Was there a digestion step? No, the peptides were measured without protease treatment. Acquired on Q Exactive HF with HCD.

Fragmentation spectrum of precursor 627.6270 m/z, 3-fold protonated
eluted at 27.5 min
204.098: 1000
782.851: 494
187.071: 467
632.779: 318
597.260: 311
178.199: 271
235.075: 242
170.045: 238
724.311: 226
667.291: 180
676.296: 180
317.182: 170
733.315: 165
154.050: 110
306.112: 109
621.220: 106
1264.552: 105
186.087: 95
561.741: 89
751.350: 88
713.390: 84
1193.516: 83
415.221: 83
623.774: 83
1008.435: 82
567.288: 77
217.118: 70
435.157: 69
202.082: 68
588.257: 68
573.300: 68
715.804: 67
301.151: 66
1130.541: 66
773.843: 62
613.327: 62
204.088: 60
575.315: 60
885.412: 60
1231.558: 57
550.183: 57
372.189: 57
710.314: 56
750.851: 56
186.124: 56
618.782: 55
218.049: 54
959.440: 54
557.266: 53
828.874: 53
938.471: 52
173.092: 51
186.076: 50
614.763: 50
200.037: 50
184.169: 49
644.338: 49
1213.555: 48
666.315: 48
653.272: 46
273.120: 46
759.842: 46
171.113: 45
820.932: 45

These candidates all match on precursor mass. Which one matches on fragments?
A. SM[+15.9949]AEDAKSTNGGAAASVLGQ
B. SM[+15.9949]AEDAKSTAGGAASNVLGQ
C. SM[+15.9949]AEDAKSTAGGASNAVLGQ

Option: B; peptide: SM[+15.9949]AEDAKSTAGGAASNVLGQ.

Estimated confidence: 99%
Ion assignments:
204.10	y2
317.18	y3
235.08	b2
306.11	b3
435.16	b4
550.18	b5
621.22	b6
1008.44	b10
561.74	b12++
1193.52	b13
597.26	b13++
1264.55	b14
632.78	b14++
676.30	b15++
733.32	b16++
782.85	b17++
186.09	y2-H2O
187.07	y2-NH3
588.26	b13-H2O++
623.77	b14-H2O++
667.29	b15-H2O++
724.31	b16-H2O++
773.84	b17-H2O++
171.11	internal LG
173.09	internal TA
202.08	internal SN
273.12	internal ASN
301.15	internal SNV
372.19	internal ASNV